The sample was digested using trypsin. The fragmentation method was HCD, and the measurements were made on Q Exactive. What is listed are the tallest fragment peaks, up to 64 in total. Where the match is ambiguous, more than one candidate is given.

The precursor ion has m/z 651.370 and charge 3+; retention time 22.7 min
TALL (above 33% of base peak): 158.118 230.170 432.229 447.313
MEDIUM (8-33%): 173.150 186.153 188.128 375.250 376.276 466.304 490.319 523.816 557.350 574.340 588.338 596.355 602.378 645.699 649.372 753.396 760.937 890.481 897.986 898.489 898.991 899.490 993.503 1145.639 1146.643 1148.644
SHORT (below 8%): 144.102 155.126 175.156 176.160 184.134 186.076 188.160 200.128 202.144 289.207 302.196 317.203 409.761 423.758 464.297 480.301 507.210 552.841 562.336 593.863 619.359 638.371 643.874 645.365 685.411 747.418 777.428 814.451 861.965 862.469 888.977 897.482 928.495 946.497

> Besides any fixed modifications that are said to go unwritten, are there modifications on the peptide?
Yes. The peptide carries the following: a TMT 6/10/11-plex tag on the N-terminus, a TMT 6/10/11-plex tag on K4 and a TMT 6/10/11-plex tag on K12.

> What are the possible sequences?
[TMT6plex]-SDGK[TMT6plex]ISEQSDAK[TMT6plex]
Assignment confidence: high

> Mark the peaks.
230.170 → tag ion
289.207 → a(1)
317.203 → b(1)
376.276 → y(1)
423.758 → b(4)++
432.229 → b(2)
447.313 → y(2)
480.301 → b(5)++
523.816 → b(6)++
562.336 → y(3)
588.338 → b(7)++
645.365 → prec-H2O+++
645.699 → prec-NH3+++
649.372 → y(4)
753.396 → b(10)++
760.937 → y(10)++
777.428 → y(5)
993.503 → y(7)